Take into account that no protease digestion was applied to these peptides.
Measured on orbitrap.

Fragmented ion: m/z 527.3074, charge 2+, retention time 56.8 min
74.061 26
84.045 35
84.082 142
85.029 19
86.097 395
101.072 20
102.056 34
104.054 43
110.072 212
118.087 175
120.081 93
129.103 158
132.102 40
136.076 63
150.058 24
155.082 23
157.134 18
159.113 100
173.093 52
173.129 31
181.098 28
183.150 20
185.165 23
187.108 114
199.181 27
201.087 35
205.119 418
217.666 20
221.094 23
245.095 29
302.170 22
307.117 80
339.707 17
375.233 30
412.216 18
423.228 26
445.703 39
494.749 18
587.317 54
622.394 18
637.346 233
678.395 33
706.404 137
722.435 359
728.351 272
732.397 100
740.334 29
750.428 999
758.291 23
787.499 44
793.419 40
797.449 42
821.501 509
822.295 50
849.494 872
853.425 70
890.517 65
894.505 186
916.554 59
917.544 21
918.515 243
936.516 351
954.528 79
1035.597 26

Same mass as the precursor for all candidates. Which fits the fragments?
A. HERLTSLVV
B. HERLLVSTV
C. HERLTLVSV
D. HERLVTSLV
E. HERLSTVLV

C
Count of matched b and y ions: 5 for A, 4 for B, 8 for C, 4 for D and 4 for E.

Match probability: 0.85
Other contenders: KIMYTLVSV (prob. 0.15)
Labelled peaks under the best match: y1 118.09 | y2 205.12 | y7 787.50 | y8 916.55 | b5 637.35 | b6 750.43 | b7 849.49 | b8 936.52 | y2-H2O 187.11 | b8-H2O 918.52 | a6 722.44 | a7 821.50 | T immonium 74.06 | E-H2O immonium 84.05 | L/I immonium 86.10 | E immonium 102.06 | H immonium 110.07